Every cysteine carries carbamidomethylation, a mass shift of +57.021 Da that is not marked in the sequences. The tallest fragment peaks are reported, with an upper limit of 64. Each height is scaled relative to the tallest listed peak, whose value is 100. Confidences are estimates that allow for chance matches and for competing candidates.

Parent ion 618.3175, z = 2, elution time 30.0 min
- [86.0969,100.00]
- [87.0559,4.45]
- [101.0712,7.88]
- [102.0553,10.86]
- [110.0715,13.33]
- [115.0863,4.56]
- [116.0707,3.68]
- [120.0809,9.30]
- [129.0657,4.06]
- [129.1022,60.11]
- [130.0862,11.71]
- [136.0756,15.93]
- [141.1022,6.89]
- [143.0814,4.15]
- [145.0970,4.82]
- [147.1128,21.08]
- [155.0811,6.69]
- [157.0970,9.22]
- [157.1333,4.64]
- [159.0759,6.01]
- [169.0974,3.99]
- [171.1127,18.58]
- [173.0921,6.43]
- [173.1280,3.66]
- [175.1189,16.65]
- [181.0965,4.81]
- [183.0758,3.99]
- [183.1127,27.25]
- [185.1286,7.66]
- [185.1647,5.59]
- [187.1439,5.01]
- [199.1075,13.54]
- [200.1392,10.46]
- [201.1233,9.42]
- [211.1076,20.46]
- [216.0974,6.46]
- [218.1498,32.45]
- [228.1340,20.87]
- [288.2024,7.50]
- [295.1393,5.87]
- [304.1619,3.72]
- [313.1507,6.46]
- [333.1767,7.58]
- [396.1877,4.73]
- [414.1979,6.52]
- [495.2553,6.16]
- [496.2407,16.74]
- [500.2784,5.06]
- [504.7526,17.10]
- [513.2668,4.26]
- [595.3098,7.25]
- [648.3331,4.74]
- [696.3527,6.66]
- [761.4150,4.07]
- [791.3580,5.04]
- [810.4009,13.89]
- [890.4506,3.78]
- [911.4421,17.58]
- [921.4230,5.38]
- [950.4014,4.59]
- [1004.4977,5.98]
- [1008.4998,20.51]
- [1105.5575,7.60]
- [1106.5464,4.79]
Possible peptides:
  LNPTNTVYDAK [99%]
Mods: none
Elemental formula: C54H86N14O19
Mass error: +0.9 ppm
Explained intensity: 66%
Backbone bonds with an ion: 9 of 10
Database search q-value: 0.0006
From protein: Uncharacterized protein (PANT1444_LOCUS8548, A0A7S0EII7)
Protein positions: 102-112
Taxon: Phaeocystis antarctica
Precursor neutral mass: 1234.620 Da
Residues the ladder does not order: L1-N2
Explained peaks:
86.0969,Imm-L/I
129.1022,y1-18
218.1498,y2
147.1128,y1
228.1340,b2
1008.4998,y9
211.1076,b2-17
171.1127,int PT-28
911.4421,y8
504.7526,y9(2+)
496.2407,y4
136.0756,Imm-Y
810.4009,y7
199.1075,int PT
130.0862,y1-17
200.1392,a2
201.1233,y2-17
333.1767,y3
595.3098,y5
696.3527,y6
414.1979,int PTNT
216.0974,int TN
313.1507,int NPT
295.1393,int NPT-18
181.0965,int PT-18
87.0559,Imm-N
513.2668,int PTNTV

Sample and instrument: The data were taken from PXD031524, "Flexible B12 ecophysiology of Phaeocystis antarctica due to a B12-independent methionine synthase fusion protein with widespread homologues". The biological material was derived from Phaeocystis antarctica. Tryptic digests of culture proteins; trap and C18 reverse-phase nano-LC (140 min gradient) on a Q Exactive Orbitrap, data-dependent top-10 MS2, label-free. The peptides result from digestion with trypsin. What were the spectra measured on? Q Exactive.